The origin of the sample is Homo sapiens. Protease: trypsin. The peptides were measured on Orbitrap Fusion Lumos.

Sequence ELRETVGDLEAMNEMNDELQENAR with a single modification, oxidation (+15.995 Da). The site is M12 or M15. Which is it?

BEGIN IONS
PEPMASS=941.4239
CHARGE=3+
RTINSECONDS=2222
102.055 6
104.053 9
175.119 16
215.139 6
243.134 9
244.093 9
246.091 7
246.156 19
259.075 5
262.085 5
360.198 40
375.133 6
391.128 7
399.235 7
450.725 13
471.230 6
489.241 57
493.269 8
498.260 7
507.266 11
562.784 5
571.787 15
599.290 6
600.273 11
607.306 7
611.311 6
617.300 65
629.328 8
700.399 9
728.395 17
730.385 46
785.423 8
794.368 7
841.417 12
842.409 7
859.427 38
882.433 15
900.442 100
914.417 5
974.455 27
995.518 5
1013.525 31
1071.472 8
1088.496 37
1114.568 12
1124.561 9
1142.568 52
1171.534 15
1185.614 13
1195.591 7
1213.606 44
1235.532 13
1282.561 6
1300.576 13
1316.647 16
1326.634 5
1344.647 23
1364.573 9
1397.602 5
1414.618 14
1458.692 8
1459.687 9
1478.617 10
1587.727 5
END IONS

There is a fit between y10 at 1235.532, b12 at 1344.647 and y12 at 1478.617 and M15, and none between y10 at 1235.532, b12 at 1344.647 and y12 at 1478.617 and M12. Modification site M15, peptide ELRETVGDLEAMNEM[Oxidation]NDELQENAR.

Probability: 99%
Peaks accounted for: 102.055: a1, 104.053: immonium M, 175.119: y1, 215.139: a2, 243.134: b2, 244.093: NE internal, 246.091: MN internal, 246.156: y2, 262.085: M[Oxidation]N internal, 360.198: y3, 375.133: MNE internal, 391.128: NEM[Oxidation] internal, 399.235: b3, 450.725: b8++, 471.230: y4-H2O, 489.241: y4, 498.260: b9-H2O++, 507.266: b9++, 562.784: b10-H2O++, 571.787: b10++, 599.290: y5-H2O, 600.273: y5-NH3, 607.306: b11++, 611.311: b5-H2O, 617.300: y5, 629.328: b5, 700.399: a6, 728.395: b6, 730.385: y6, 794.368: b14++, 841.417: y7-H2O, 859.427: y7, 882.433: b8-H2O, 900.442: b8, 974.455: y8, 995.518: b9-H2O, 1013.525: b9, 1071.472: y9-NH3, 1088.496: y9, 1114.568: a10, 1124.561: b10-H2O, 1142.568: b10, 1171.534: y10-CH4SO, 1185.614: a11, 1195.591: b11-H2O, 1213.606: b11, 1235.532: y10, 1300.576: y11-CH4SO, 1316.647: a12, 1326.634: b12-H2O, 1344.647: b12, 1364.573: y11, 1414.618: y12-CH4SO, 1458.692: b13, 1459.687: b13 M+1, 1478.617: y12, 1587.727: b14